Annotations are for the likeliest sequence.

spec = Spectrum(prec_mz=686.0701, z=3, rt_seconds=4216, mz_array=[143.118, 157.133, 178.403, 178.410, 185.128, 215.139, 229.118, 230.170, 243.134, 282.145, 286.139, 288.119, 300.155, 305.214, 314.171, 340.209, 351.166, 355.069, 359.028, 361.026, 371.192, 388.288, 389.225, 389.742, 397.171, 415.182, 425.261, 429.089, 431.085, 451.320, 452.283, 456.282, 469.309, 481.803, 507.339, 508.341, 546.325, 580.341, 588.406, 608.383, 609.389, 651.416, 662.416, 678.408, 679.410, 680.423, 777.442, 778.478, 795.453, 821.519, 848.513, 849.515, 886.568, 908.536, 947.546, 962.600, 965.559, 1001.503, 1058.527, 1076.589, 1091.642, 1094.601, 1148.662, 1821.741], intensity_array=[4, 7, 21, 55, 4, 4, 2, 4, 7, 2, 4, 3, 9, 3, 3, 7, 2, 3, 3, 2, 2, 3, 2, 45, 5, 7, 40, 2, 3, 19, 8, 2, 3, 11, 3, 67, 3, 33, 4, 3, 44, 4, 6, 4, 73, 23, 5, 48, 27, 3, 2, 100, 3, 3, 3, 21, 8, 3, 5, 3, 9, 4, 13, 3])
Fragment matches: y1 at 451.320 | y2 at 508.341 | y3 at 609.389 | y4 at 680.423 | y5 at 795.453 | y6 at 908.536 | y7 at 965.559 | y8 at 1094.601 | b1 at 452.283 | b2 at 580.341 | b3 at 679.410 | b4 at 778.478 | b5 at 849.515 | b6 at 962.600 | b7 at 1091.642 | b8 at 1148.662 | y4-H2O at 662.416 | y5-H2O at 777.442 | y5-H2O++ at 389.225 | y7-H2O at 947.546 | y8-H2O at 1076.589 | a3 at 651.416 | a5 at 821.519 | int AI-CO at 157.133 | int AI at 185.128 | int IE-CO at 215.139 | int LD at 229.118 | int IE at 243.134 | int IEG-H2O at 282.145 | int GLD at 286.139 | int DAT at 288.119 | int IEG at 300.155 | int AIE at 314.171 | int AIEG at 371.192 | int EGLD at 415.182 | cleaved tag at 305.214
Leading candidate: [+304.2071]-FQVVAIEGLDATGK[+304.2071]
Certainty: firm, 99%
Molecular formula: C81[13C]14H156N18[15N]4O27 | Theoretical neutral mass: 2055.1861 Da | Precursor mass error: +1.1 ppm | Cleavages seen: 13 of 13 | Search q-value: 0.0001 | Source protein: UMP-CMP kinase 2, mitochondrial (CMPK2, Q5EBM0) | Position in protein: 252-265 | Precursor neutral mass: 2055.188 Da

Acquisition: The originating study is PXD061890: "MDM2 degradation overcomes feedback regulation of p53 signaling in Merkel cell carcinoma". The sample analysed here came from Homo sapiens. The digestion used trypsin. MS2 spectra: HCD, acquired on Orbitrap Fusion Lumos.